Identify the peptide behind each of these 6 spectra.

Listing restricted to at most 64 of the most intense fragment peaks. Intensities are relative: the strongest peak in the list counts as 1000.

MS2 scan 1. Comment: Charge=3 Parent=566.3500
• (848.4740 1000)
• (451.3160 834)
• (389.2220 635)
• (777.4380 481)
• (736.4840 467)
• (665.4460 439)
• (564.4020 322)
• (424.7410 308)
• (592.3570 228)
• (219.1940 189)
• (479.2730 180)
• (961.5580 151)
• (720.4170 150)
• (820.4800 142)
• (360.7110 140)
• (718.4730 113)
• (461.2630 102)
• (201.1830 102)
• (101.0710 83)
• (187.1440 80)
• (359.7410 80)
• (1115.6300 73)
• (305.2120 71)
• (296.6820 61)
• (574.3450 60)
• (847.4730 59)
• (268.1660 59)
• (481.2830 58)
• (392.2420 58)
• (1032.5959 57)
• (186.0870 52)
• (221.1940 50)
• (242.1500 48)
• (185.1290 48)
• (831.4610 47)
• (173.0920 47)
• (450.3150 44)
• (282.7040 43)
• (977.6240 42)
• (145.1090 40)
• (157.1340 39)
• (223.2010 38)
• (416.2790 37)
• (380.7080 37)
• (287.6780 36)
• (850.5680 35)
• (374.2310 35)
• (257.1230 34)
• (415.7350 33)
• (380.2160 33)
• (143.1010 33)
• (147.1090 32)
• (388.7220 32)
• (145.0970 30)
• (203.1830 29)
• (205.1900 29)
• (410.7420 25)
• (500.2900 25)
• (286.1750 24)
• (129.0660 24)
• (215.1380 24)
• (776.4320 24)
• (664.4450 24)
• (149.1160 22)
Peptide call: (itraq8)-SSLQGAIATLK(itraq8) 99%
Chemical formula: C61[13C]14H133N19[15N]2O22
Order not fixed by the main ion series: none
Marked peaks: {"y1": 451.3160, "y2": 564.4020, "y2++": 282.7040, "y3": 665.4460, "y4": 736.4840, "y7": 977.6240, "b1": 392.2420, "b2": 479.2730, "b3": 592.3570, "b4": 720.4170, "b5": 777.4380, "b6": 848.4740, "b7": 961.5580, "b8": 1032.5959, "y4-H2O": 718.4730, "y4-H2O++": 359.7410, "y5-H2O++": 416.2790, "b2-H2O": 461.2630, "b3-H2O": 574.3450, "b9-H2O": 1115.6300, "a6": 820.4800, "int. GA": 129.0660, "int. AT-CO": 145.0970, "int. AI-CO": 157.1340, "int. AT": 173.0920, "int. AI": 185.1290, "int. QG": 186.0870, "int. TL-CO": 187.1440, "int. TL": 215.1380, "int. LQ": 242.1500, "int. QGA": 257.1230, "int. IAT-H2O": 268.1660, "int. IAT": 286.1750, "imm Q": 101.0710, "tag ion": 305.2120}

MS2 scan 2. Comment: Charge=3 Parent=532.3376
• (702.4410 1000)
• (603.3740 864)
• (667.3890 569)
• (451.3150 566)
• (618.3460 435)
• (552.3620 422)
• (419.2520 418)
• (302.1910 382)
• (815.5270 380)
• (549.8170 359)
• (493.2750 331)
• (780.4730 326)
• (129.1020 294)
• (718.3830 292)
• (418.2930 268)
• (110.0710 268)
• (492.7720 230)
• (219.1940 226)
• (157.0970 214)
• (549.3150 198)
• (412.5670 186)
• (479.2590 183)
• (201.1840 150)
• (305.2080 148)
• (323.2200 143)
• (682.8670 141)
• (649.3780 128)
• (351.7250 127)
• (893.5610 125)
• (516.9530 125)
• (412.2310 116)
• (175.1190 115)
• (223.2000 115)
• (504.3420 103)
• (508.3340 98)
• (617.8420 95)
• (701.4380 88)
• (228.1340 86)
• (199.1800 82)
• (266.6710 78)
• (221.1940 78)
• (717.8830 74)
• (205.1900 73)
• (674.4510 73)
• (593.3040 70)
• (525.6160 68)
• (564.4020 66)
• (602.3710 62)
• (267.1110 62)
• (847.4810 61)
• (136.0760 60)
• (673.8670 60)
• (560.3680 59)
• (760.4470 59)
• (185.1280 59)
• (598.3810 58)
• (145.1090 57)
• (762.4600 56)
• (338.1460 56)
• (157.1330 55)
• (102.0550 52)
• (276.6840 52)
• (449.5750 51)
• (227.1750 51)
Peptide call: (itraq8)-NIAVLLDTK(itraq8) 99%
Chemical formula: C58[13C]14H127N17[15N]2O20
Order not fixed by the main ion series: I2-A3
Marked peaks: {"y1": 451.3150, "y2": 552.3620, "y2++": 276.6840, "y3": 667.3890, "y4": 780.4730, "y5": 893.5610, "b1": 419.2520, "b3": 603.3740, "b4": 702.4410, "b5": 815.5270, "y3-H2O": 649.3780, "y4-H2O": 762.4600, "a2": 504.3420, "a4": 674.4510, "int. IA-CO": 157.1330, "int. IA": 185.1280, "int. LL-CO": 199.1800, "int. LL": 227.1750}

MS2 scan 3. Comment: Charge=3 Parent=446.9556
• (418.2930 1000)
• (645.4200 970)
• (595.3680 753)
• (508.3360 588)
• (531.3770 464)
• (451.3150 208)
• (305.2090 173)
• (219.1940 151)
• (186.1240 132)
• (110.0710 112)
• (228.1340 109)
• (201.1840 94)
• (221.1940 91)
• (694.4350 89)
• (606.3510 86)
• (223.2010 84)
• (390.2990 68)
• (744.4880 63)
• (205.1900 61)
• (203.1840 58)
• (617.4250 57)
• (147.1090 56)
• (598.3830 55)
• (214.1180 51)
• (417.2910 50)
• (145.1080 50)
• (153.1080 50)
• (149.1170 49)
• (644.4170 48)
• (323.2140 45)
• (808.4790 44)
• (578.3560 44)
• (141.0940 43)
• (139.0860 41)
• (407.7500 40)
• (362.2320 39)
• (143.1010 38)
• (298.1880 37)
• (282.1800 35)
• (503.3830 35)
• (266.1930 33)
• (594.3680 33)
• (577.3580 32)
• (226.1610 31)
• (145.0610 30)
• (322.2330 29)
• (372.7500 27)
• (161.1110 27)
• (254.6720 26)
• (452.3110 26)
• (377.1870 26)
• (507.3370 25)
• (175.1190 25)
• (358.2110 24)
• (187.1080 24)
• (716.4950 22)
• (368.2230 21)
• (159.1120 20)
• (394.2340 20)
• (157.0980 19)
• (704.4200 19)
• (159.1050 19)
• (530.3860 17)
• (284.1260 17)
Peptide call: (itraq8)-LINVSGK(itraq8) 99%
Chemical formula: C46[13C]14H107N15[15N]2O16
Order not fixed by the main ion series: none
Marked peaks: {"y1": 451.3150, "y1++": 226.1610, "y2": 508.3360, "y2++": 254.6720, "y3": 595.3680, "y3++": 298.1880, "y4": 694.4350, "y5": 808.4790, "b1": 418.2930, "b2": 531.3770, "b3": 645.4200, "b4": 744.4880, "y3-H2O": 577.3580, "a1": 390.2990, "a2": 503.3830, "a3": 617.4250, "a4": 716.4950, "int. SG": 145.0610, "int. VS-CO": 159.1120, "int. NV-CO": 186.1240, "int. VS": 187.1080, "int. NV": 214.1180, "int. IN": 228.1340, "tag ion": 305.2090}

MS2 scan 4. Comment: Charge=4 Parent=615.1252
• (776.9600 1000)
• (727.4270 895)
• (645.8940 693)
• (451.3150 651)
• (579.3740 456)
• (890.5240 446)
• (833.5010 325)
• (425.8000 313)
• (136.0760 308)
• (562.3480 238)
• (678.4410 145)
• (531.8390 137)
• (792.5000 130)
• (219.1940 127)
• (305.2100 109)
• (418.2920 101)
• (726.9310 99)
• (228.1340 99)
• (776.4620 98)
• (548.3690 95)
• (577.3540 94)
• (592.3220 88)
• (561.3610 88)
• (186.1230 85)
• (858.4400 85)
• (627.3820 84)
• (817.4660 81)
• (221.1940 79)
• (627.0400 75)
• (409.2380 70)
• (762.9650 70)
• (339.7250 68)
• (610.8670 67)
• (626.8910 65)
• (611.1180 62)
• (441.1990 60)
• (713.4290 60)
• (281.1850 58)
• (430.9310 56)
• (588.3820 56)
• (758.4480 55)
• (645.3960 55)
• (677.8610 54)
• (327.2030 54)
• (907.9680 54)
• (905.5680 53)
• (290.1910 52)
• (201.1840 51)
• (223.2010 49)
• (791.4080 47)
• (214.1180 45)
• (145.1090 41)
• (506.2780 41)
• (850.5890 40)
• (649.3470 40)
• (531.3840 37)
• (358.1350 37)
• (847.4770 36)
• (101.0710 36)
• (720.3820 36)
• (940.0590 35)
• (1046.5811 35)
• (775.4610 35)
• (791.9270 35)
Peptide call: (itraq8)-LK(itraq8)PDIDYVLNVQK(itraq8) 99%
Chemical formula: C92[13C]21H189N26[15N]3O30
Order not fixed by the main ion series: P3-D4
Marked peaks: {"y1": 451.3150, "y2": 579.3740, "y2++": 290.1910, "y3": 678.4410, "y3++": 339.7250, "y5": 905.5680, "b1": 418.2920, "b2": 850.5890, "b2++": 425.8000, "b4++": 531.8390, "b5++": 588.3820, "b6++": 645.8940, "b7++": 727.4270, "b8++": 776.9600, "b9++": 833.5010, "b10++": 890.5240, "b11++": 940.0590, "y2-H2O": 561.3610, "y2-NH3": 562.3480, "y4-NH3": 775.4610, "precursor-NH3++++": 610.8670, "int. NV-CO": 186.1230, "int. NV": 214.1180, "int. LN": 228.1340, "int. VLN": 327.2030, "int. PDID": 441.1990, "imm Q": 101.0710, "imm Y": 136.0760, "tag ion": 305.2100, "precursor-NH3++++ 13C": 611.1180}

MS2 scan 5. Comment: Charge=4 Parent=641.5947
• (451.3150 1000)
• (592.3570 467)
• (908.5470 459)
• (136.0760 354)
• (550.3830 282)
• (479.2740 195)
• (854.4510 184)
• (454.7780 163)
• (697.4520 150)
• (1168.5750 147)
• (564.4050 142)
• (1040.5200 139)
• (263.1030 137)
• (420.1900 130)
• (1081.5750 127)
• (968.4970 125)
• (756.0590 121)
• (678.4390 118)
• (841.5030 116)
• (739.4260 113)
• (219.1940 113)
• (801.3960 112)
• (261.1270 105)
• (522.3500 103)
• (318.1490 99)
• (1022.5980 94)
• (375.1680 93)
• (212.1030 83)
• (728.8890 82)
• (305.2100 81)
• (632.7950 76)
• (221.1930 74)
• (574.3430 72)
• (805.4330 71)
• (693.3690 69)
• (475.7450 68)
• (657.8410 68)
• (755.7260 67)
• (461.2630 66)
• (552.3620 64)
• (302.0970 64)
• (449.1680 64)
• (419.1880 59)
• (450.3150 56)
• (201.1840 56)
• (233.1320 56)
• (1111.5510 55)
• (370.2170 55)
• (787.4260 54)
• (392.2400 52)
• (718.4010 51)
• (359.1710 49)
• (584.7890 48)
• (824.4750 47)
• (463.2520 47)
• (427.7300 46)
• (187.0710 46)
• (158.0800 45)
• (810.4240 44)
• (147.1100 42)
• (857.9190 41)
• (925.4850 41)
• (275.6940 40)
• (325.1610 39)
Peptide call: (itraq8)-SSIFDADAGIM(ox)LNPNFVK(itraq8) 99%
Chemical formula: C101[13C]14H183N27[15N]2O34S
Order not fixed by the main ion series: I10-L12, P14-N15
Marked peaks: {"y1": 451.3150, "y2": 550.3830, "y2++": 275.6940, "y3": 697.4520, "y5": 908.5470, "y5++": 454.7780, "y6": 1022.5980, "b1": 392.2400, "b2": 479.2740, "b3": 592.3570, "b4": 739.4260, "b5": 854.4510, "b6": 925.4850, "b7": 1040.5200, "b8": 1111.5510, "b9": 1168.5750, "y10-NH3++": 718.4010, "b2-H2O": 461.2630, "b3-H2O": 574.3430, "int. DA": 187.0710, "int. NP": 212.1030, "int. IM(ox)-CO": 233.1320, "int. IM(ox)": 261.1270, "int. FD": 263.1030, "int. DAD": 302.0970, "int. GIM(ox)": 318.1490, "int. PNF": 359.1710, "int. M(ox)LN": 375.1680, "tag ion": 305.2100}

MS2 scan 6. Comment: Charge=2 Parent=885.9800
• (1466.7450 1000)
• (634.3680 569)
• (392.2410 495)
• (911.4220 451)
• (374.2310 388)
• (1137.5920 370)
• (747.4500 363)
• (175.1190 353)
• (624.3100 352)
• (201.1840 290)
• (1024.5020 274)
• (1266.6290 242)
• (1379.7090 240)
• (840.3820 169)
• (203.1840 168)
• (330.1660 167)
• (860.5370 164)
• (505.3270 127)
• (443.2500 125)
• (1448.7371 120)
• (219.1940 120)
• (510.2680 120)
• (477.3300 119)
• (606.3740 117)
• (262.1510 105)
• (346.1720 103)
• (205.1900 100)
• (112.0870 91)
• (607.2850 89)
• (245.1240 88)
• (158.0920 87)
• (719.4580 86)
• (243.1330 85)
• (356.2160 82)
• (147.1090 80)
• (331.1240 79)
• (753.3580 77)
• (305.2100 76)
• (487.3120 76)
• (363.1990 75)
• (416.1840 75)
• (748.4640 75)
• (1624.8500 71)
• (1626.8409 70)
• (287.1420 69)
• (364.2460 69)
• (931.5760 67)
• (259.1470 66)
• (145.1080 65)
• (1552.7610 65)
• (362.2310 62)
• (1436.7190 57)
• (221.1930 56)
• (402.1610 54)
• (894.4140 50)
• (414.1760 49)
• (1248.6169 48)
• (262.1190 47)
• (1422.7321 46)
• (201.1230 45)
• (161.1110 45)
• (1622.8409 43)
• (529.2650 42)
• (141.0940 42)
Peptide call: (itraq8)-SLELIASENFTSR 99%
Chemical formula: C70[13C]7H127N20[15N]O26
Order not fixed by the main ion series: none
Marked peaks: {"y1": 175.1190, "y2": 262.1510, "y3": 363.1990, "y4": 510.2680, "y5": 624.3100, "y6": 753.3580, "y7": 840.3820, "y8": 911.4220, "y9": 1024.5020, "y10": 1137.5920, "y11": 1266.6290, "y12": 1379.7090, "b1": 392.2410, "b2": 505.3270, "b3": 634.3680, "b4": 747.4500, "b5": 860.5370, "b6": 931.5760, "y1-NH3": 158.0920, "y2-NH3": 245.1240, "y3-NH3": 346.1720, "y5-NH3": 607.2850, "y11-H2O": 1248.6169, "b2-H2O": 487.3120, "a1": 364.2460, "a2": 477.3300, "a3": 606.3740, "a4": 719.4580, "int. LE": 243.1330, "int. NF": 262.1190, "int. SEN": 331.1240, "int. LEL": 356.2160, "int. ASEN": 402.1610, "imm R-NH3": 112.0870, "tag ion": 305.2100}

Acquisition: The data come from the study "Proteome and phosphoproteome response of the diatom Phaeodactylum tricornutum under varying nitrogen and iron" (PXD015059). The biological material was derived from Phaeodactylum tricornutum. Digestion protease: trypsin. Spectra were acquired on LTQ Orbitrap Velos.